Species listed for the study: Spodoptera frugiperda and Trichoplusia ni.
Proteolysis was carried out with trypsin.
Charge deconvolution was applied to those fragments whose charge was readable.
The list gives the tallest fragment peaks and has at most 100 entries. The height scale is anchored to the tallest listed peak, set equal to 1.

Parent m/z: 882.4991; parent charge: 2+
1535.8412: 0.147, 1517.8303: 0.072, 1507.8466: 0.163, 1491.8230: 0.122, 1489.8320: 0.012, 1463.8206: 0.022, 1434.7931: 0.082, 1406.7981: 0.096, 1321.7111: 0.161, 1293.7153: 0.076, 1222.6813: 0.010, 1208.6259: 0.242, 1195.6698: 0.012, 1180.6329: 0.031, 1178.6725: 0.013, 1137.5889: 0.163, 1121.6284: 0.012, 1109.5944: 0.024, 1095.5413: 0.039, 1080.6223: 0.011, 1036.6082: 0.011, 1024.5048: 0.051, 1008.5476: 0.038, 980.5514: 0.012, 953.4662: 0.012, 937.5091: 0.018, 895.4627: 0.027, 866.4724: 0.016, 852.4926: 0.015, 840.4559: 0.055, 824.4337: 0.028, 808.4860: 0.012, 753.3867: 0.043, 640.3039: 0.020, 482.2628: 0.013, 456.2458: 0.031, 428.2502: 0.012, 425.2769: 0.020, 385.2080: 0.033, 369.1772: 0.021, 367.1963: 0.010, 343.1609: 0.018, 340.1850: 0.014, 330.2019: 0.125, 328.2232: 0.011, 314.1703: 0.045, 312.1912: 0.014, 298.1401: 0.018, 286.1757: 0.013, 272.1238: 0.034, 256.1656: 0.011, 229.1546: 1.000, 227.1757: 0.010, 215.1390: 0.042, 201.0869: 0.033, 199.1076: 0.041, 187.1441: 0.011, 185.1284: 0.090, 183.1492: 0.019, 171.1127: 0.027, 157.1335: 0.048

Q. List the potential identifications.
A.
#1 LAEAALDRPAEALLTPL [near certain, 99%]

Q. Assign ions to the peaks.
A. 229.15 y2, 330.20 y3, 1195.67 y11, 185.13 b2, 314.17 b3, 385.21 b4, 456.25 b5, 840.46 b8, 937.51 b9, 1008.55 b10, 1137.59 b11, 1208.63 b12, 1321.71 b13, 1434.79 b14, 1535.84 b15, 312.19 y3-H2O, 425.28 y4-H2O, 367.20 b4-H2O, 1517.83 b15-H2O, 157.13 a2, 286.18 a3, 428.25 a5, 980.55 a10, 1109.59 a11, 1180.63 a12, 1293.72 a13, 1406.80 a14, 1507.85 a15, 171.11 TP-CO internal, 187.14 LT-CO internal, 199.11 TP internal, 201.09 AE internal, 215.14 LT internal, 227.18 LL internal, 256.17 AAL internal, 272.12 AEA internal, 298.14 PAE internal, 328.22 LLT internal, 343.16 AEAA internal, 369.18 PAEA internal, 482.26 PAEAL internal

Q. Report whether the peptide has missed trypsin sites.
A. It has none.

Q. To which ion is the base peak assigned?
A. The ion y2 gives the peak at m/z 229.1546; it corresponds to the last 2 residues (PL), charge 1+.

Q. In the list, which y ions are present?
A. y2, y3 and y11.